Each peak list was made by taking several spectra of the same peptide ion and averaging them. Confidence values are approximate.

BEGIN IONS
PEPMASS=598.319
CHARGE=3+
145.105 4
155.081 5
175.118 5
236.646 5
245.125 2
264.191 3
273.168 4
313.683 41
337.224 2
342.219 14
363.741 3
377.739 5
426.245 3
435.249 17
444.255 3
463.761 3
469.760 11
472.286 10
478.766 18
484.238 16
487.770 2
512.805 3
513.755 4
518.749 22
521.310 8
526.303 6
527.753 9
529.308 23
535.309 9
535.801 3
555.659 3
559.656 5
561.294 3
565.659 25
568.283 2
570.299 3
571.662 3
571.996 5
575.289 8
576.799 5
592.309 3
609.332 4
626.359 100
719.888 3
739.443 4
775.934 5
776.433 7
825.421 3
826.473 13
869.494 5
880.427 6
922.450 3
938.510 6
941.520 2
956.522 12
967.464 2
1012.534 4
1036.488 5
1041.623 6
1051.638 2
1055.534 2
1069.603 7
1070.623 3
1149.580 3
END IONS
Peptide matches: {"[iTRAQ4plex]-LLRSS[Phospho]ADSLPGPISR": "70%", "[iTRAQ4plex]-LLRS[Phospho]SADSLPGPISR": "25%"}
These differ only in where the modification sits.
Peak assignments under the best match: 626.359 -> y6, 313.683 -> y6^2+, 565.659 -> parent-98^3+, 529.308 -> y5, 518.749 -> b8-18^2+, 478.766 -> b8-98^2+, 435.249 -> b7-98^2+, 484.238 -> b7^2+, 342.219 -> b5-98^2+, 826.473 -> y8, 956.522 -> b8-98, 472.286 -> y4, 527.753 -> b8^2+, 535.309 -> b9-98^2+, 575.289 -> b9-18^2+, 1069.603 -> b9-98, 155.081 -> PG internal, 869.494 -> b7-98, 175.118 -> y1, 377.739 -> b6-98^2+, 1036.488 -> b8-18, 236.646 -> y4^2+, 1012.534 -> y10, 609.332 -> y6-17, 145.105 -> cleaved tag, 739.443 -> y7, 592.309 -> parent-18^3+, 1149.580 -> b9-18, 535.801 -> b9-98^2+ M+1, 1070.623 -> b9-98 M+1, 264.191 -> b3^2+, 245.125 -> y2-17, 967.464 -> b7

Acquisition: Sample source (organism): Mus musculus. Note that fragmentation was by HCD.